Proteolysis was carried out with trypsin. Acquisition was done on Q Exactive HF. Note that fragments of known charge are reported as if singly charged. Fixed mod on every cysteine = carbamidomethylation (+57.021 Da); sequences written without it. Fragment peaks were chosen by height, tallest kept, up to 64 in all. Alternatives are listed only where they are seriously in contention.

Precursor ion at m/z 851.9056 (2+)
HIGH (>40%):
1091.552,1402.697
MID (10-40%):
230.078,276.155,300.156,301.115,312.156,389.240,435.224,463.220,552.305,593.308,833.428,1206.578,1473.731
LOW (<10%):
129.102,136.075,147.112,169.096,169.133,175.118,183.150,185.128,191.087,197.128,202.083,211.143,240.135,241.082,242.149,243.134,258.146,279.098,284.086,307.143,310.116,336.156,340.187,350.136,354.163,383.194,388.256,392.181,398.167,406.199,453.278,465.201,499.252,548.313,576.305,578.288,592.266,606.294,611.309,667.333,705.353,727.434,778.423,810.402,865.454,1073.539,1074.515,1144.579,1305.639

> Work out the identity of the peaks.
175.12: y1
593.31: y5
778.42: y7
865.45: y8
1091.55: y10
1206.58: y11
1305.64: y12
1402.70: y13
1473.73: y14
230.08: b2
301.12: b3
398.17: b4
1073.54: y10-H2O
1074.52: y10-NH3
284.09: b3-NH3
202.08: a2
169.10: int. AP
169.13: int. PV-CO
197.13: int. PV
312.16: int. PVD
383.19: int. DAPV
499.25: int. PESGK

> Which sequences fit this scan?
NDAPVDPESGKPFSSR (prob. 0.99)

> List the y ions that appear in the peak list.
y1, y5, y7, y8, y10, y11, y12, y13 and y14.

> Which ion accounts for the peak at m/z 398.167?
The m/z 398.167 peak is b4, meaning the first 4 residues (NDAP), charge 1+.